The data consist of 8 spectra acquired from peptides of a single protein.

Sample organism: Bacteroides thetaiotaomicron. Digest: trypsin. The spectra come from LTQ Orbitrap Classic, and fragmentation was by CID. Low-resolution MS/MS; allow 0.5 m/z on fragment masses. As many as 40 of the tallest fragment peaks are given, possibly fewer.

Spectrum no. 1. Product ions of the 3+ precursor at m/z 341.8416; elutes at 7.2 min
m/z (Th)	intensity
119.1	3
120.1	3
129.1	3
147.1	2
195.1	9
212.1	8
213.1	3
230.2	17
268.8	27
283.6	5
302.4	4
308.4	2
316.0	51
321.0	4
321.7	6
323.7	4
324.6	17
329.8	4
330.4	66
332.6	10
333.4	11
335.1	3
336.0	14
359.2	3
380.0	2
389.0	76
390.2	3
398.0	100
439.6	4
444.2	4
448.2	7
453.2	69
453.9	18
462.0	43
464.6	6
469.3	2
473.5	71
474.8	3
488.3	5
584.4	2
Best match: TQEEFNKK
Confidence in the match: 99%
Alternatives: none
Peak labels: 147.1 -> y1, 195.1 -> y3++, 268.8 -> y4++, 333.4 -> y5++, 398.0 -> y6++, 462.0 -> y7++, 230.2 -> b2, 359.2 -> b3, 488.3 -> b4, 212.1 -> b2-H2O, 324.6 -> y5-H2O++ or y5-NH3++, 389.0 -> y6-H2O++ or y3, 336.0 -> p-H2O+++

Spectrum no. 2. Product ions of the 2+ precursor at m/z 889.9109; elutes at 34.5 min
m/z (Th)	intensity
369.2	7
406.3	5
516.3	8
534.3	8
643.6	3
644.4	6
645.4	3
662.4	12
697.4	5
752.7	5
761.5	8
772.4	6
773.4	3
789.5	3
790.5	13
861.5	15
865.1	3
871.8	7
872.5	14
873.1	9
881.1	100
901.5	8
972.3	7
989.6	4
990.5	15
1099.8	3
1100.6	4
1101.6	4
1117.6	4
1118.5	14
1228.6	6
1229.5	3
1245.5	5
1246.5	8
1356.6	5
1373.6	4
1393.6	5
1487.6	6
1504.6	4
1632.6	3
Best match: QEQFQQEAQQQMQK
Confidence in the match: 99%
Alternatives: none
Peak labels: 406.3 -> y3, 534.3 -> y4, 662.4 -> y5, 790.5 -> y6, 861.5 -> y7, 990.5 -> y8, 1118.5 -> y9, 1246.5 -> y10, 1393.6 -> y11, 697.4 -> y11++, 789.5 -> b6, 989.6 -> b8, 1117.6 -> b9, 1245.5 -> b10, 1373.6 -> b11, 1101.6 -> y9-NH3, 369.2 -> b3-NH3, 901.5 -> b7-NH3, 1356.6 -> b11-NH3, 1487.6 -> b12-NH3, 881.1 -> p-H2O++

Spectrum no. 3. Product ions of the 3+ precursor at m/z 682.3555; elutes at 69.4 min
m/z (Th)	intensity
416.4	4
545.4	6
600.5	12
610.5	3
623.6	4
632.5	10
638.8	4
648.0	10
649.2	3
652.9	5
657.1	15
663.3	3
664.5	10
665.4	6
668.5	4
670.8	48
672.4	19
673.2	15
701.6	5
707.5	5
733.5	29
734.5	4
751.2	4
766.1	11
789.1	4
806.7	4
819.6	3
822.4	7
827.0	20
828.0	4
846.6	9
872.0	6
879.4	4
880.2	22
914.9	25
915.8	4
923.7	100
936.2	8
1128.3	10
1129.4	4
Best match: AQSDIEALDKQLTSELQR
Confidence in the match: 99%
Alternatives: none
Peak labels: 416.4 -> y3, 545.4 -> y4, 632.5 -> y5, 733.5 -> y6, 846.6 -> y7, 701.6 -> y12++, 766.1 -> y13++, 880.2 -> y15++, 923.7 -> y16++, 707.5 -> b13++, 751.2 -> b14++, 872.0 -> b16++, 936.2 -> b17++, 914.9 -> y16-H2O++, 648.0 -> b12-H2O++, 600.5 -> b11++ or y10-H2O++, 657.1 -> b12++ or y11-H2O++, 734.5 -> y6 M+1

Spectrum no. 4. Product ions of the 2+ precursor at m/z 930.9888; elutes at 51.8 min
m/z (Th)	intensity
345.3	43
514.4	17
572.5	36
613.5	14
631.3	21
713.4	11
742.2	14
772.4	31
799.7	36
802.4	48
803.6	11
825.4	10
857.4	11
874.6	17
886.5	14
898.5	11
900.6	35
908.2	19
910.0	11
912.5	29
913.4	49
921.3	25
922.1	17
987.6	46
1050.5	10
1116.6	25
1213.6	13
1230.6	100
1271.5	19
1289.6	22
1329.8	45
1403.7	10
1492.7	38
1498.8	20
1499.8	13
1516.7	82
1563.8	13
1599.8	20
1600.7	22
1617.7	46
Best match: TPVAYVNESQSINLTPK
Confidence in the match: 99%
Alternatives: none
Peak labels: 345.3 -> y3, 572.5 -> y5, 772.4 -> y7, 900.6 -> y8, 987.6 -> y9, 1116.6 -> y10, 1230.6 -> y11, 1329.8 -> y12, 1492.7 -> y13, 1563.8 -> y14, 631.3 -> b6, 874.6 -> b8, 1289.6 -> b12, 1403.7 -> b13, 1516.7 -> b14, 1617.7 -> b15, 1213.6 -> y11-NH3, 514.4 -> b5-H2O, 613.5 -> b6-H2O, 857.4 -> b8-NH3, 1271.5 -> b12-H2O, 1498.8 -> b14-H2O, 1599.8 -> b15-H2O, 1600.7 -> b15-NH3

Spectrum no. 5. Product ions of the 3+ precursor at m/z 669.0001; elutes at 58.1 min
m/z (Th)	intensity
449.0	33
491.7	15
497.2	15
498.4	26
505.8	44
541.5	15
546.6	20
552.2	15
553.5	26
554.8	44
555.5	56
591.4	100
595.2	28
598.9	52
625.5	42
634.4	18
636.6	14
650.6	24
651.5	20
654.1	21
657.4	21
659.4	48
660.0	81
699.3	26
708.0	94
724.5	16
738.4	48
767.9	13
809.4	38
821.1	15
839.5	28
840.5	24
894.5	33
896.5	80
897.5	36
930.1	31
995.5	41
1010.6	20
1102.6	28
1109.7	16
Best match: FGHINAQEIVSAM[+15.9949]PEFAK
Confidence in the match: 99%
Alternatives: none
Peak labels: 591.4 -> y5, 738.4 -> y6, 809.4 -> y7, 896.5 -> y8, 995.5 -> y9, 498.4 -> y9++, 554.8 -> y10++, 1010.6 -> b9, 505.8 -> b9++, 1109.7 -> b10, 555.5 -> b10++, 598.9 -> b11++, 634.4 -> b12++, 708.0 -> b13++, 821.1 -> b15++, 894.5 -> b16++, 552.2 -> b5-NH3, 625.5 -> b12-H2O++

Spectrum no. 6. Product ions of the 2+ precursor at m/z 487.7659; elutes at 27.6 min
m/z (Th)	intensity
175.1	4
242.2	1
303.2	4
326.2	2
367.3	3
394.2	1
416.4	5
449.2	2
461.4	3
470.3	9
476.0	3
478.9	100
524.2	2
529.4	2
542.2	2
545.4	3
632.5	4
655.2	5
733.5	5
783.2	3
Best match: QLTSELQR
Confidence in the match: 99%
Alternatives: none
Peak labels: 175.1 -> y1, 303.2 -> y2, 416.4 -> y3, 545.4 -> y4, 632.5 -> y5, 733.5 -> y6, 367.3 -> y6++, 242.2 -> b2, 326.2 -> b3-NH3, 542.2 -> b5-NH3, 478.9 -> p-H2O++

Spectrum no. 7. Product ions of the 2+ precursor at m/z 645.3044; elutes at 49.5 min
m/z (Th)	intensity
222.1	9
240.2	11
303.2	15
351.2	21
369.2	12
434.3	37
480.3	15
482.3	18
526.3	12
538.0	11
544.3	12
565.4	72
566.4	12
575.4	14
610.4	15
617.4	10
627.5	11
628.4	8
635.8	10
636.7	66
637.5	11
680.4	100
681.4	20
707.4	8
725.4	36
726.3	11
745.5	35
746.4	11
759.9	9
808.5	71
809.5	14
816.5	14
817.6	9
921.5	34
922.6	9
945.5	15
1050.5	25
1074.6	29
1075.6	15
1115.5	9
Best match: [-17.0265]-QKELQDMMQR
Confidence in the match: 99%
Alternatives: none
Peak labels: 303.2 -> y2, 434.3 -> y3, 565.4 -> y4, 680.4 -> y5, 808.5 -> y6, 921.5 -> y7, 1050.5 -> y8, 240.2 -> b2, 369.2 -> b3, 482.3 -> b4, 610.4 -> b5, 725.4 -> b6, 1115.5 -> b9, 222.1 -> b2-H2O, 351.2 -> b3-H2O, 707.4 -> b6-H2O, 636.7 -> p-H2O++, 566.4 -> y4 M+1, 681.4 -> y5 M+1, 726.3 -> b6 M+1, 809.5 -> y6 M+1, 922.6 -> y7 M+1

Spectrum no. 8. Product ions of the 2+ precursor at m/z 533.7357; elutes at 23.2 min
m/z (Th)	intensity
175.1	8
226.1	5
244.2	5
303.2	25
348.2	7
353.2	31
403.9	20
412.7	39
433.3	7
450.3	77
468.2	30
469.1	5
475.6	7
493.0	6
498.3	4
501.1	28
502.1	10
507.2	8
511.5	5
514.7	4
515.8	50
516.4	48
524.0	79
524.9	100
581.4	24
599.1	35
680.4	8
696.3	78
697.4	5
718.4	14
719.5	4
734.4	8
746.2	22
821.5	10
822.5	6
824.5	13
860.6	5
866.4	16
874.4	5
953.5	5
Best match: ELQDMM[+15.9949]QR
Confidence in the match: 98%
Alternatives: none
Peak labels: 175.1 -> y1, 303.2 -> y2, 450.3 -> y3, 581.4 -> y4, 696.3 -> y5, 824.5 -> y6, 412.7 -> y6++, 433.3 -> y3-NH3, 403.9 -> y6-H2O++, 226.1 -> b2-NH3, 353.2 -> b3-H2O, 468.2 -> b4-H2O, 746.2 -> b6-H2O, 874.4 -> b7-H2O, 524.9 -> p-H2O++, 469.1 -> b4-H2O M+1, 697.4 -> y5 M+1

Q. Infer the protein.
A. Membrane protein (BatF92_02180, A0A0P0F000).

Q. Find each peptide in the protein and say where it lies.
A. FGHINAQEIVSAMPEFAK (24-41), AQSDIEALDKQLTSELQR (42-59), QLTSELQR (52-59), TQEEFNKK (60-67), QKELQDMMQR (89-98), ELQDMMQR (91-98), QEQFQQEAQQQMQK (99-112), TPVAYVNESQSINLTPK (147-163).

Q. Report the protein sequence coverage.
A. The coverage comes to 85 of 171 residues, or 50%.